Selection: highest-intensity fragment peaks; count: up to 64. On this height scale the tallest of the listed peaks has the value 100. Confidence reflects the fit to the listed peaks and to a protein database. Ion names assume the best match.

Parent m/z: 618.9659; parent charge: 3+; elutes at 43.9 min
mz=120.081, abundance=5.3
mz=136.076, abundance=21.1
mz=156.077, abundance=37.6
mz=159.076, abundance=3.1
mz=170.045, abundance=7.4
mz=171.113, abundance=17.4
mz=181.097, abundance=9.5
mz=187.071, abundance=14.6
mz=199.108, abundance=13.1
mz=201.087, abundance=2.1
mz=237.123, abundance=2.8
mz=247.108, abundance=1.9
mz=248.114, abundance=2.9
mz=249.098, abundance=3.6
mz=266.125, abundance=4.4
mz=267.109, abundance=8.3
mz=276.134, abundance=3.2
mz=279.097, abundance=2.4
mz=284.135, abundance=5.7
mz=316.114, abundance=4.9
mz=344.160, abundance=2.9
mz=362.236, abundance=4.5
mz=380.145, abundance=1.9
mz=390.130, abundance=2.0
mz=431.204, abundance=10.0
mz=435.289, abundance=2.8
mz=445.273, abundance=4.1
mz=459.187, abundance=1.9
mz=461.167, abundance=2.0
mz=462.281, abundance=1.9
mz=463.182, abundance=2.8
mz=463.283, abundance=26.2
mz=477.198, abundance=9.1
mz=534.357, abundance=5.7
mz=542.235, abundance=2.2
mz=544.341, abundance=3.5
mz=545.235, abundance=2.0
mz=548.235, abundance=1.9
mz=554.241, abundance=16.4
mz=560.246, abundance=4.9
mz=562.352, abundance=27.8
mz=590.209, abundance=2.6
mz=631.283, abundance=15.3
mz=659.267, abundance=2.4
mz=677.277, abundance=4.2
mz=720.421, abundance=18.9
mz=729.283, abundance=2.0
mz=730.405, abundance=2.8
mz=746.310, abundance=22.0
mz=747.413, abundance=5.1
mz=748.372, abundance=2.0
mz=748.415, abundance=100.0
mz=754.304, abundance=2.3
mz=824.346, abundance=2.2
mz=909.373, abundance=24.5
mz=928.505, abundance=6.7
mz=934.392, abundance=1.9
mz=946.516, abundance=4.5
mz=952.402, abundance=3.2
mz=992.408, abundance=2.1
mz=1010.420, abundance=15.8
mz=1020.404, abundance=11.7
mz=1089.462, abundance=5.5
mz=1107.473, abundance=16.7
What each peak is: y1 +H = 156.077; y2 +Q = 284.135; y3 +F = 431.204; y4 +E = 560.246; y5 +A = 631.283; y6 +D = 746.310; y7 +Y = 909.373; y8 +T = 1010.420; y9 +P = 1107.473; y9²⁺ = 554.241; b1 +[TMTpro]-G = 362.236; b2 +T = 463.283; b3 +V = 562.352; b5 +GE = 748.415; b7 +PT = 946.516; y2-H2O = 266.125; y2-NH3 = 267.109; y4-H2O = 542.235; y6-NH3 = 729.283; y8-H2O = 992.408; y9-H2O = 1089.462; y9-H2O²⁺ = 545.235; b2-H2O = 445.273; b3-H2O = 544.341; b5-H2O = 730.405; b7-H2O = 928.505; a2 = 435.289; a3 = 534.357; a5 = 720.421; internal GE-CO = 159.076; internal PT-CO = 171.113; internal PT-H2O = 181.097; internal GE = 187.071; internal PT = 199.108; internal AE = 201.087; internal FQ = 276.134; internal YD = 279.097; internal DAE = 316.114; internal TYD = 380.145; internal DAEF = 463.182; internal PTYD = 477.198; internal PTYDA = 548.235; internal PTYDAE = 677.277; immonium F = 120.081; immonium Y = 136.076
Peptide candidates:
1. [TMTpro]-GTVGEPTYDAEFQH 0.99
Mods: a TMTpro tag on the N-terminus; Calculated mass: 1853.8756 Da; Error: +0.1 ppm; Explained intensity: 89%; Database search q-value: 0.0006; Source protein: Cytoplasmic dynein 1 heavy chain 1 (Dync1h1, Q9JHU4); Position in protein: 3892-3905; Species: Mus musculus; Measured neutral mass: 1853.876 Da; Order not fixed by the main ion series: G4-E5

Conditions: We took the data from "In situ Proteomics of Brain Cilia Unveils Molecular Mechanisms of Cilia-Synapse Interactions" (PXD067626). Biological source: Mus musculus. Streptavidin bead enrichment of biotinylated proteins, on-bead trypsin digestion, TMTpro labelling, pooling, high-pH reversed-phase fractionation (6 or 12 fractions); nanoLC on Accucore C18 with FAIMS on Orbitrap Exploris 480 or Ascend, HCD MS2. Sample details: extract: streptavidin-enriched biotinylated proteins; fraction: fraction 2. The sample was digested using trypsin. Note that fragmentation was by HCD.